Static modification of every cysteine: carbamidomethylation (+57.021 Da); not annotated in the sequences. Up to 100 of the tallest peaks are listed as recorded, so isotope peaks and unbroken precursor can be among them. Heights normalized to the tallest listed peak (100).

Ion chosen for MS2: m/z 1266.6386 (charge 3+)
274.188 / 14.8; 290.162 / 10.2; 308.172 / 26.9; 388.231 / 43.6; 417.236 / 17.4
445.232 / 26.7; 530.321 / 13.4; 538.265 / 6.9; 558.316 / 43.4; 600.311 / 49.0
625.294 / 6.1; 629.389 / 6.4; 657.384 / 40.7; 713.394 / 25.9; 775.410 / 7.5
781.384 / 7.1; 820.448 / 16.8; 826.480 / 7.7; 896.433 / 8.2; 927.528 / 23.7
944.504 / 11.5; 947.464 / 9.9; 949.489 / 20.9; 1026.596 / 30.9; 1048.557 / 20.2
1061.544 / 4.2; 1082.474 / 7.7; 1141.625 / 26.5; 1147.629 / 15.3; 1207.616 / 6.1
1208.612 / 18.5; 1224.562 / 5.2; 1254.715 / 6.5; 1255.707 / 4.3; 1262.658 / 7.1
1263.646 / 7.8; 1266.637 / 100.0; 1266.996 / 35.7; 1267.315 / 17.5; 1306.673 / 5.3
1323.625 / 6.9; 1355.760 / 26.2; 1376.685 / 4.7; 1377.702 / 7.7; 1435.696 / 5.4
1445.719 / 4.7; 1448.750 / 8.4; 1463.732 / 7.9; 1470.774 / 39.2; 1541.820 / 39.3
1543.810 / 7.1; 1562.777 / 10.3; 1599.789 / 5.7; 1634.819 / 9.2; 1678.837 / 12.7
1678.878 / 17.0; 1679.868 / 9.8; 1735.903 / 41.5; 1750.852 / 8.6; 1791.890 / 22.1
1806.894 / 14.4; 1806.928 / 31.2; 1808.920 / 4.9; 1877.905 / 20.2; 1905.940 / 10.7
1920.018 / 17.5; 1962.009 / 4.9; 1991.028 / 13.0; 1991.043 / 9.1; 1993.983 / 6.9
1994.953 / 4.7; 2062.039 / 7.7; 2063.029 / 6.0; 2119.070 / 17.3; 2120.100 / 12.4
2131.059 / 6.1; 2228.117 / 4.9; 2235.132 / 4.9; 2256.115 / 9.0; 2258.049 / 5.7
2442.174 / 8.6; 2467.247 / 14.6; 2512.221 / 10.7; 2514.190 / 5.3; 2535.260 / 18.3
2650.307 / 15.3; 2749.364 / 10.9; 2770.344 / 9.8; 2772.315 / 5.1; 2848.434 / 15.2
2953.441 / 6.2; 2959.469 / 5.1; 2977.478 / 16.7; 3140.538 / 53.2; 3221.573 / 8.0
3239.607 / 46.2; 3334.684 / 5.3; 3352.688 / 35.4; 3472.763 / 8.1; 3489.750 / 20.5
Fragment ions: 3140.538 y30; 600.311 y6; 3239.607 y31; 388.231 y4; 558.316 b5; 1735.903 y17; 657.384 b6; 1541.820 y15; 1470.774 y14; 3352.688 y32; 1806.928 y18; 1026.596 y10; 308.172 b3; 445.232 b4; 1141.625 y11; 1355.760 y13; 713.394 y7; 927.528 y9; 949.489 b8; 3489.750 y33; 1048.557 b9; 1877.905 b17; 2535.260 y25; 1920.018 y19; 417.236 a4; 2119.070 b20; 1678.878 y16; 820.448 b7; 2977.478 y29; 2650.307 y26; 1147.629 b10; 2848.434 y28; 274.188 y2; 530.321 a5; 2120.100 y21; 2749.364 y27; 290.162 b3-H2O; 1679.868 y16 13C; 1991.043 y20; 2256.115 b21; 2442.174 b23; 3221.573 y31-H2O; 1463.732 b13; 1263.646 b11 13C; 2062.039 b19; 826.480 y8; 1377.702 b12 13C; 1262.658 b11; 1254.715 y12; 629.389 a6; 2953.441 b28-H2O; 2063.029 b19 13C; 1435.696 b27++; 3334.684 y32-H2O; 2959.469 y29-H2O; 2228.117 a21; 2235.132 y22; 1376.685 b12; 1445.719 b13-H2O; 1255.707 y12 13C
Best hit: GLHHLVYEVVDNSVDEALAGHADTIDVTILPDGGVR isolated at M+1, very high, 99%
Modified residues: none | Molecular formula: C166H262N46O56 | Measured neutral mass: 3796.894 Da (M+1 peak) | Order not shown by the fragments: G1-H3, P31-D32, V35-R36

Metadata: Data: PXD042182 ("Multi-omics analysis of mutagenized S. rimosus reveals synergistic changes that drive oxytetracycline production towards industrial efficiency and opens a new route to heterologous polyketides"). The sample under study is from Streptomyces rimosus subsp. rimosus. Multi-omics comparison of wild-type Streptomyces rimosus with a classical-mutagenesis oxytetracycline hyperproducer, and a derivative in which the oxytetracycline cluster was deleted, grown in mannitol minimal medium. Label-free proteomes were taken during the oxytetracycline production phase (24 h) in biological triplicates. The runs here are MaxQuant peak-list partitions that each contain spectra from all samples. Experimental condition: material: cells. The proteins underwent trypsin digestion. MS instrument: Q Exactive HF. Fragments with a clear isotope pattern were recalculated as singly charged ions.